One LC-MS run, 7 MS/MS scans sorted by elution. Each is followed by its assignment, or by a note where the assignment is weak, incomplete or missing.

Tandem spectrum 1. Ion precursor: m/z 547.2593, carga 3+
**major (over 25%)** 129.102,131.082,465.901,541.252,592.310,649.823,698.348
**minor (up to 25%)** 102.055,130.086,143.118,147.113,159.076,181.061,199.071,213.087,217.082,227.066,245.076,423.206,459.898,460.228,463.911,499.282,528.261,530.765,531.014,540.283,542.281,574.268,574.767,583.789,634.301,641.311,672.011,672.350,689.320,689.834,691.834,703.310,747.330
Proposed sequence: EDPDGEHARRAMQK
Confidence: fairly high
Modifications: none | Chemical formula: C65H106N24O24S | Organism: Homo sapiens
Fragment assignments: 102.055 is a1; 129.102 is y1-18; 130.086 is y1-17; 147.113 is y1; 213.087 is DP internal; 217.082 is a2; 227.066 is b2-18; 245.076 is b2; 465.901 is y12^3; 499.282 is y8^2; 541.252 is precursor-18^3; 592.310 is y10^2; 641.311 is y11-17^2; 649.823 is y11^2; 689.834 is y12-17^2; 698.348 is y12^2; 747.330 is b13^2

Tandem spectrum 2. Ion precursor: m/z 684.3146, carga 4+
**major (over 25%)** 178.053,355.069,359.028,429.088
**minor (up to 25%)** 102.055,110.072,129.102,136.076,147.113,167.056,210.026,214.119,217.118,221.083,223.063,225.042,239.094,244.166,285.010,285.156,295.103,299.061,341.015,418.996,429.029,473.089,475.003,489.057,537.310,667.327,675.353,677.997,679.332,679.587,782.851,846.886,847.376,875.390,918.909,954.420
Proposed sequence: GGGSAAAAAAAAASGGAGSDNSVEHSDYRAK
Confidence: low
Fragment assignments: 102.055 is E immonium; 110.072 is H immonium; 129.102 is y1-18; 136.076 is Y immonium; 147.113 is y1; 537.310 is y4; 667.327 is b10-18; 782.851 is y14^2; 846.886 is y16^2; 875.390 is y17^2; 918.909 is y18^2; 954.420 is y19^2

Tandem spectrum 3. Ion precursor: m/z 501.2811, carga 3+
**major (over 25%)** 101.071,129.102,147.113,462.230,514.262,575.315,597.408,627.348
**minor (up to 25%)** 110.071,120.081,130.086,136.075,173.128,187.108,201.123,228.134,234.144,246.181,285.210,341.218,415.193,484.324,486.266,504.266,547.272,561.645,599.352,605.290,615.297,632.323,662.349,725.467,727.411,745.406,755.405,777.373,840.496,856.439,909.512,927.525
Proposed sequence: LTRLLQDSLGGNSK
Confidence: high
Modifications: none | Chemical formula: C63H112N20O22 | Organism: Homo sapiens
Fragment assignments: 101.071 is Q immonium; 129.102 is y1-18; 130.086 is y1-17; 147.113 is y1; 173.128 is SL-28 internal; 201.123 is SL internal; 228.134 is LGG internal; 234.144 is y2; 462.230 is y5; 484.324 is b4; 575.315 is y6; 597.408 is b5; 662.349 is y7; 725.467 is b6; 777.373 is y8; 840.496 is b7; 909.512 is b8-18; 927.525 is b8
Probably mixed in: EREVLQLQEEVK, charge 3, m/z 500.61; its peaks: 246.181 is y2; 415.193 is b3; 504.266 is y4; 514.262 is b4; 627.348 is b5; 632.323 is y5; 745.406 is y6; 755.405 is b6

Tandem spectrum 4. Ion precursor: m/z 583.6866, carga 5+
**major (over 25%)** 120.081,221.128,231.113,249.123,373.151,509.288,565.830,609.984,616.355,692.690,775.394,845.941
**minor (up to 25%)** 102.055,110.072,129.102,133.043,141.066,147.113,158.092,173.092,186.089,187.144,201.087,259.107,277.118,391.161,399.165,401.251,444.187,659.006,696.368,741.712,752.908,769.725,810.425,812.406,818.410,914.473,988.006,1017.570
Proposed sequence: EFNAETFTFHADIC[+57.0215]TLSEKERQIK
Confidence: high
Modifications: carbamidomethylation on C14 | Chemical formula: C128H196N34O42S | Organism: Homo sapiens
Fragment assignments: 102.055 is a1; 110.072 is H immonium; 120.081 is F immonium; 129.102 is y1-18; 133.043 is C(cam) immonium; 147.113 is y1; 158.092 is NA-28 internal; 173.092 is AE-28 internal; 186.089 is NA internal; 201.087 is AE internal; 249.123 is a2; 259.107 is b2-18; 277.118 is b2; 373.151 is b3-18; 391.161 is b3; 401.251 is y6^2; 444.187 is b4-18; 509.288 is y8^2; 565.830 is y9^2; 609.984 is y15^3; 616.355 is y10^2; 659.006 is y16^3; 692.690 is y17^3; 696.368 is y11^2; 741.712 is y18^3; 752.908 is y12^2; 775.394 is y19^3; 810.425 is y13^2; 818.410 is y20^3; 845.941 is y14^2; 914.473 is y15^2; 988.006 is y16^2; 1017.570 is y8

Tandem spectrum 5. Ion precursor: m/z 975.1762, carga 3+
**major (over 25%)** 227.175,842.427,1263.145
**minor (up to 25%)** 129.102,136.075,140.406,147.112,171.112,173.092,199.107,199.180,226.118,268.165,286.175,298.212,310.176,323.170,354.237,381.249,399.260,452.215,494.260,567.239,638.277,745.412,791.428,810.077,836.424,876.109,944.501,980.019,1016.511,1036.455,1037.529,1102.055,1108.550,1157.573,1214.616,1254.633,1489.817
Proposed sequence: ILATPPQEDAPSVDIANIRMPSLPSYK
Confidence: high
Modifications: none | Chemical formula: C130H211N33O41S | Organism: Homo sapiens
Fragment assignments: 129.102 is y1-18; 136.075 is Y immonium; 147.112 is y1; 173.092 is AT internal; 199.107 is y3^2; 199.180 is a2; 226.118 is PQ internal; 227.175 is b2; 268.165 is LAT-18 internal; 286.175 is LAT internal; 298.212 is b3; 310.176 is y2; 323.170 is PPQ internal; 381.249 is b4-18; 399.260 is b4; 452.215 is PPQE internal; 494.260 is y4; 567.239 is PPQED internal; 638.277 is PPQEDA internal; 745.412 is y13^2; 791.428 is y7; 876.109 is y24^3; 944.501 is y17^2; 980.019 is y18^2; 1037.529 is y19^2; 1102.055 is y20^2; 1157.573 is y21-17^2; 1214.616 is y22^2; 1254.633 is y23-17^2; 1263.145 is y23^2; 1489.817 is y13

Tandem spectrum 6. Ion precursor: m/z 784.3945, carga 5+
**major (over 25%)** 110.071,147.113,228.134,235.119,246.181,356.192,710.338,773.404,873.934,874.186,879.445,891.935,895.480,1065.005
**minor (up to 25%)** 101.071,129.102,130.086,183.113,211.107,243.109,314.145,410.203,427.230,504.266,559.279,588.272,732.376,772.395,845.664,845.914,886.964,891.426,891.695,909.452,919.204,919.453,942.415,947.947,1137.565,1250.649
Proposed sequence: LNQALLDLHALGSARTDPHLC[+57.0215]DFLETHFLDEEVK
Confidence: fairly high
Modifications: carbamidomethylation on C21 | Chemical formula: C173H269N47O55S | Organism: Homo sapiens
Fragment assignments: 101.071 is Q immonium; 110.071 is H immonium; 129.102 is y1-18; 130.086 is y1-17; 147.113 is y1; 211.107 is b2-17; 228.134 is b2; 235.119 is PH internal; 243.109 is NQ internal; 246.181 is y2; 314.145 is NQA internal; 356.192 is b3; 410.203 is b4-17; 427.230 is b4; 504.266 is y4; 559.279 is y9^2; 710.338 is y17^3; 732.376 is y6; 879.445 is y7; 886.964 is b17-17^2; 895.480 is b17^2; 947.947 is y15^2; 1065.005 is y17^2

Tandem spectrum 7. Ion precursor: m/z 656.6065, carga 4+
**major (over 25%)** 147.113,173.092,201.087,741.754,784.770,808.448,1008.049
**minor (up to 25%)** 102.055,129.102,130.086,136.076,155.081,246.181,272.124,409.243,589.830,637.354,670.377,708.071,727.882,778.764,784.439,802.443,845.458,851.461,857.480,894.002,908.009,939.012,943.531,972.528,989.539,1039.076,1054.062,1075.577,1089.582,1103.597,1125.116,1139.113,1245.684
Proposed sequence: AEAETLVSRVLFEGTRAVGVEYVK
Confidence: high
Modifications: none | Chemical formula: C117H191N31O37 | Organism: Homo sapiens
Fragment assignments: 102.055 is E immonium; 129.102 is y1-18; 130.086 is y1-17; 136.076 is Y immonium; 147.113 is y1; 173.092 is a2; 201.087 is b2; 246.181 is y2; 272.124 is b3; 409.243 is y3; 589.830 is y11^2; 637.354 is y5; 670.377 is y18^3; 708.071 is y19^3; 727.882 is y13^2; 741.754 is y20^3; 784.770 is y21^3; 808.448 is y22^3; 851.461 is y23^3

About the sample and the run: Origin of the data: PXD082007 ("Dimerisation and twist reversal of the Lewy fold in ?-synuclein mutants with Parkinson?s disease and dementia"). Taxon: Homo sapiens. Sample details: material: brain; extract: sarkosyl-insoluble fraction; method: label-free LC-MS/MS, Q Exactive Plus. Peptides were generated by digestion with trypsin. These are HCD spectra.